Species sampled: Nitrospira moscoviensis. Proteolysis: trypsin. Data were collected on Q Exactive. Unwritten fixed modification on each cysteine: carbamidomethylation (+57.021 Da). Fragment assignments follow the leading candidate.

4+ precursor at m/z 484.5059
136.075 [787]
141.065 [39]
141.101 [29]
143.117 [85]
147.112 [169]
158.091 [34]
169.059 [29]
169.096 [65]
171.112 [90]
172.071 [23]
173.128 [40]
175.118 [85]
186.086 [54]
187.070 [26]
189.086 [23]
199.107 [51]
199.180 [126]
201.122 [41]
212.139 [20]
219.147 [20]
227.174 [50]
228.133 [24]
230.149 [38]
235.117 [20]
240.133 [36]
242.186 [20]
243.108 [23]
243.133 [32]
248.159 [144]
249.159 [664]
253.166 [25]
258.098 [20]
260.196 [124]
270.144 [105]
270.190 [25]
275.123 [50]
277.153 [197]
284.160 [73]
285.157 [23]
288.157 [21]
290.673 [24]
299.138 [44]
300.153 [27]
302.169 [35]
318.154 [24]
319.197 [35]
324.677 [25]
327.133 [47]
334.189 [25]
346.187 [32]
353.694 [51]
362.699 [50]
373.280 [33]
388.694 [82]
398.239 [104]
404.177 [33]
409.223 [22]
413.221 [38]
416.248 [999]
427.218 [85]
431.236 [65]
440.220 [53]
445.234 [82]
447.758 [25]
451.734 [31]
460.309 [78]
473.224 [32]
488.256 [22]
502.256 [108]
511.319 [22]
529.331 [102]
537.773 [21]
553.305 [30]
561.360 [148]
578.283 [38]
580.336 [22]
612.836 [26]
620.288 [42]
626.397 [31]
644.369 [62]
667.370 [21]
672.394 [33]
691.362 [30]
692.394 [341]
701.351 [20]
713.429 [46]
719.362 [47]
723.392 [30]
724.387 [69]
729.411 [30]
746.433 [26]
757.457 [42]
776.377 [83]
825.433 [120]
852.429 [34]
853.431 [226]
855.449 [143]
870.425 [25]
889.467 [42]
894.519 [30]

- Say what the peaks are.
  147.11 y1; 260.20 y2; 373.28 y3; 460.31 y4; 561.36 y5; 746.43 y7; 431.24 y8^2+; 199.11 b2; 473.22 b4; 620.29 b5; 719.36 b6; 776.38 b7; 388.69 b7^2+; 889.47 b8; 445.23 b8^2+; 502.26 b9^2+; 537.77 b10^2+; 242.19 y2-18; 672.39 y6-17; 729.41 y7-17; 723.39 y14-17^2+; 318.15 b3-18; 701.35 b6-18; 171.11 a2; 691.36 a6

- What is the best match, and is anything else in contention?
  TPHHFVGINADGQTSIIK - 99%